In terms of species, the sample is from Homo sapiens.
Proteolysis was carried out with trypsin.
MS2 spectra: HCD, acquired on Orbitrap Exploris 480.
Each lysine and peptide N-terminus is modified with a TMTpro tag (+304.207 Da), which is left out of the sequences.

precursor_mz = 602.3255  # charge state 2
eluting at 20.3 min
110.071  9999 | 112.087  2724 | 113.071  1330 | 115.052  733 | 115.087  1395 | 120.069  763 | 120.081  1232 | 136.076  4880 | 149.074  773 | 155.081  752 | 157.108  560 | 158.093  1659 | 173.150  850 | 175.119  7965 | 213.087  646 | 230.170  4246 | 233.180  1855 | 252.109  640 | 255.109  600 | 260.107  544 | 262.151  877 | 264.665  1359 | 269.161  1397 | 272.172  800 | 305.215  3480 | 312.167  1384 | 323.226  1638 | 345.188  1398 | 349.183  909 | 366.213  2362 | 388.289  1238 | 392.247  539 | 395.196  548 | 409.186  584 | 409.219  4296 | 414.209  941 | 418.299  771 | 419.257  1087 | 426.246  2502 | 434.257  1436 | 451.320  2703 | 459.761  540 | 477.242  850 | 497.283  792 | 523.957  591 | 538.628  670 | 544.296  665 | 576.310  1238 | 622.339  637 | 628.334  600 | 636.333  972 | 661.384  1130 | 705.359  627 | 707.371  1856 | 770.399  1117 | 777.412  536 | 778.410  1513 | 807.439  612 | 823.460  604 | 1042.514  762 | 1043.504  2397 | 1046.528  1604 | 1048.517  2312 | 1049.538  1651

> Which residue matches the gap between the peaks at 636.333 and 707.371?
Gap 71.038: alanine (A), residue mass 71.037.

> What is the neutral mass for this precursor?
Computed: 1202.636 Da. Method: (m/z − 1.00728) × 2.

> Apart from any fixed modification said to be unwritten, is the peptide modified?
No.

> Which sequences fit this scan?
EMAAAPPGR (prob. 0.99)

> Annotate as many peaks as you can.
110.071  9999 unassigned | 112.087  2724 imm R-NH3 | 113.071  1330 unassigned | 115.052  733 unassigned | 115.087  1395 unassigned | 120.069  763 unassigned | 120.081  1232 unassigned | 136.076  4880 unassigned | 149.074  773 unassigned | 155.081  752 unassigned | 157.108  560 y1-H2O | 158.093  1659 y1-NH3 | 173.150  850 unassigned | 175.119  7965 y1 | 213.087  646 unassigned | 230.170  4246 unassigned | 233.180  1855 unassigned | 252.109  640 unassigned | 255.109  600 unassigned | 260.107  544 unassigned | 262.151  877 unassigned | 264.665  1359 unassigned | 269.161  1397 unassigned | 272.172  800 unassigned | 305.215  3480 intact tag | 312.167  1384 y3-NH3 | 323.226  1638 unassigned | 345.188  1398 unassigned | 349.183  909 unassigned | 366.213  2362 unassigned | 388.289  1238 unassigned | 392.247  539 unassigned | 395.196  548 unassigned | 409.186  584 unassigned | 409.219  4296 y4-NH3 | 414.209  941 unassigned | 418.299  771 unassigned | 419.257  1087 unassigned | 426.246  2502 y4 | 434.257  1436 b1 | 451.320  2703 unassigned | 459.761  540 unassigned | 477.242  850 unassigned | 497.283  792 y5 | 523.957  591 unassigned | 538.628  670 unassigned | 544.296  665 unassigned | 576.310  1238 unassigned | 622.339  637 unassigned | 628.334  600 unassigned | 636.333  972 b3 | 661.384  1130 unassigned | 705.359  627 unassigned | 707.371  1856 b4 | 770.399  1117 y8 | 777.412  536 unassigned | 778.410  1513 b5 | 807.439  612 unassigned | 823.460  604 unassigned | 1042.514  762 unassigned | 1043.504  2397 unassigned | 1046.528  1604 unassigned | 1048.517  2312 unassigned | 1049.538  1651 unassigned

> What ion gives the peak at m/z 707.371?
The peak at m/z 707.371 is the ion b4, which here means the first 4 residues (EMAA), charge 1+.

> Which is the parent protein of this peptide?
NOP protein chaperone 1 (NOPCHAP1, Q8N5I9), residues 89 to 97.

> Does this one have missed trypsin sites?
It has none.